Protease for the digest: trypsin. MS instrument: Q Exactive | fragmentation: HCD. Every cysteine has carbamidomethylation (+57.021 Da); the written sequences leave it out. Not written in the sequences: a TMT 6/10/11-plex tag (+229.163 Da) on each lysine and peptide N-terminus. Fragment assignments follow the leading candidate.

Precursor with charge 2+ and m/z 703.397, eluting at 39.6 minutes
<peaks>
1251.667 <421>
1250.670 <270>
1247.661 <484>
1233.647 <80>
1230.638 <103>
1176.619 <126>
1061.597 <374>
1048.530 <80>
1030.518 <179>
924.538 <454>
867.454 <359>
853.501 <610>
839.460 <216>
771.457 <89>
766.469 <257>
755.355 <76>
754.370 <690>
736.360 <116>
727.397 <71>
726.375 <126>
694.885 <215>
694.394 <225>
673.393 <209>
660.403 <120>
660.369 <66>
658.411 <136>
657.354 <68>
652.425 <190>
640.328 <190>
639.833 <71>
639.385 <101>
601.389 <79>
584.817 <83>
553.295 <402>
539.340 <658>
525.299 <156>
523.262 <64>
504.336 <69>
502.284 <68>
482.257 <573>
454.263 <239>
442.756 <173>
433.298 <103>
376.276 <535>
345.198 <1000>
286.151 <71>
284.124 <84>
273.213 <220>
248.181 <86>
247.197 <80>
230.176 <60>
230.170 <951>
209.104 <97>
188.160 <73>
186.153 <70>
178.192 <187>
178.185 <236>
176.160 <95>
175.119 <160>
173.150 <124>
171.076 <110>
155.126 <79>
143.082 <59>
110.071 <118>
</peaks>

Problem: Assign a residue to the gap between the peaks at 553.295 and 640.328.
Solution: Gap: 87.033 | Match: serine (S) | Residue mass: 87.032

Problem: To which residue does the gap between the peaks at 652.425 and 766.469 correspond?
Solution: The interval measures 114.044 and matches asparagine (N), residue mass 114.043.

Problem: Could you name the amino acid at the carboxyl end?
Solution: Lysine, K.

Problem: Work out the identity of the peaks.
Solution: 110.071 imm H; 209.104 internal HA; 230.170 cleaved tag; 345.198 b(1); 376.276 y(1); 454.263 a(2); 482.257 b(2); 525.299 a(3); 539.340 y(2); 553.295 b(3); 640.328 b(4); 652.425 y(3); 694.394 parent-H2O++; 694.885 parent-NH3++; 726.375 a(5); 736.360 b(5)-H2O; 754.370 b(5); 766.469 y(4); 839.460 a(6); 853.501 y(5); 867.454 b(6); 924.538 y(6); 1030.518 b(7); 1061.597 y(7)

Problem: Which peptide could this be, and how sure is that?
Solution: DHASNIYK, 99%

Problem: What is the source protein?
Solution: CD151 antigen (CD151, P48509), residues 196 to 203.